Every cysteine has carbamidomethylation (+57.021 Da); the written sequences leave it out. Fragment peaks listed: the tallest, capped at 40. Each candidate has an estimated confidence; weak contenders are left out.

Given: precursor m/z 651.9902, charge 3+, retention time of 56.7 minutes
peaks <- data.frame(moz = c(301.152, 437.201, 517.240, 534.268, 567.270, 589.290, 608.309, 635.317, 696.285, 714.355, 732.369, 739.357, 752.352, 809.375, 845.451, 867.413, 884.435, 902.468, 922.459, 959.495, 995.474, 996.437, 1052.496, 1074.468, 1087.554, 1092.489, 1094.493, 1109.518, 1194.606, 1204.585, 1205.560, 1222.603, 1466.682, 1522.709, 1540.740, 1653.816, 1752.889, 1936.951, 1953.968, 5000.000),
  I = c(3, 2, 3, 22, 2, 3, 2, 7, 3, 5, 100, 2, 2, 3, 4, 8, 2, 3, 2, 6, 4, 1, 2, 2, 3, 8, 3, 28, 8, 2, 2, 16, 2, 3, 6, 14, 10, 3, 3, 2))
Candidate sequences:
  SNVLGHMQQGGLPTPFDR | 99%
PTMs: none; Calculated mass: 1952.9527 Da; Error: -2.0 ppm; Observed mass: 1952.949 Da
What each peak is: 301.152 is b3 | 517.240 is y4-NH3 | 534.268 is y4 | 635.317 is y5 | 714.355 is y6-H2O | 732.369 is y6 | 739.357 is b7 | 845.451 is y7 | 867.413 is b8 | 902.468 is y8 | 959.495 is y9 | 995.474 is b9 | 1052.496 is b10 | 1087.554 is y10 | 1092.489 is b11-NH3 | 1109.518 is b11 | 1194.606 is a12 | 1204.585 is b12-H2O | 1222.603 is b12 | 1466.682 is y13-NH3 | 1540.740 is y14 | 1653.816 is y15 | 1752.889 is y16 | 1953.968 is precursor

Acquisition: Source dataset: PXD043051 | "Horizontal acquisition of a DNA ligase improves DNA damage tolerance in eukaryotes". Derived from Adineta vaga. Sample conditions: material: whole animal soluble protein extract. Digest: trypsin. What were the spectra measured on? timsTOF Pro.